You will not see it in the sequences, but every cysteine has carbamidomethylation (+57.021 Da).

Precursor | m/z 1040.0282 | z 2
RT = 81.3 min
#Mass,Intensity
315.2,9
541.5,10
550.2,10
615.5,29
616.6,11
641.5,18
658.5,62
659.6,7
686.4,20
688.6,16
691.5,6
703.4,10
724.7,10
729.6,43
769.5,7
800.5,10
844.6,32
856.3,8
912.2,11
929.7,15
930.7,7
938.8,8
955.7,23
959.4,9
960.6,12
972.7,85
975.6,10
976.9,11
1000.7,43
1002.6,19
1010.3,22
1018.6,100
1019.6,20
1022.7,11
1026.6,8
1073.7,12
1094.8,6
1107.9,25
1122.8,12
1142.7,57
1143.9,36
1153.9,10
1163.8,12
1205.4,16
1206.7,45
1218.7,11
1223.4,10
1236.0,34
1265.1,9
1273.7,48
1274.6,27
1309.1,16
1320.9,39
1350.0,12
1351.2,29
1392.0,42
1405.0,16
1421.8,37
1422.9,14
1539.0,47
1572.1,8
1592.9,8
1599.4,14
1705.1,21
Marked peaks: y6 = 658.5, y7 = 729.6, y8 = 844.6, y10 = 972.7, y12 = 1206.7, y13 = 1320.9, y14 = 1392.0, y15 = 1539.0, b5 = 541.5, b6 = 688.6, b10 = 1107.9, b12 = 1236.0, b14 = 1421.8, b17 = 1705.1, b18²⁺ = 938.8, y6-NH3 = 641.5, y10-NH3 = 955.7, b9-H2O = 1018.6, b12-NH3 = 1218.7, b14-NH3 = 1405.0, b16-H2O = 1572.1, y6+i = 659.6, b14+i = 1422.9
Ranked matches: {"LLSNLFANYAGADAPADK(carb)GK": 0.85, "something unlisted": 0.15}
Modified residues: carbamylation on K18; Chemical formula: C92H143N25O30; Backbone bonds with an ion: 10 of 19; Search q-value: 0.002; From protein: Myosin-7 (Myh7, Q91Z83); Position in protein: 616-635; Taxon: Mus musculus; Neutral mass: 2078.042 Da; Order taken from the database: L1-L5, Y9-A10, G11-A12, P15-D17, G19-K20

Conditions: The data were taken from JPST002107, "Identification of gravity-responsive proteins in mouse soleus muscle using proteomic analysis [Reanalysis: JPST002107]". The analysed material came from Mus musculus. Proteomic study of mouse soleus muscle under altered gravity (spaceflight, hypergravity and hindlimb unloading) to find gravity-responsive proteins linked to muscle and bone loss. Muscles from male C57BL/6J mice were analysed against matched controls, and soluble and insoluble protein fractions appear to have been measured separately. Digestion enzyme: trypsin. Instrument used: LTQ Orbitrap Elite. Fragmentation used: CID. Fragments were measured at unit resolution, so match them within 0.5 m/z.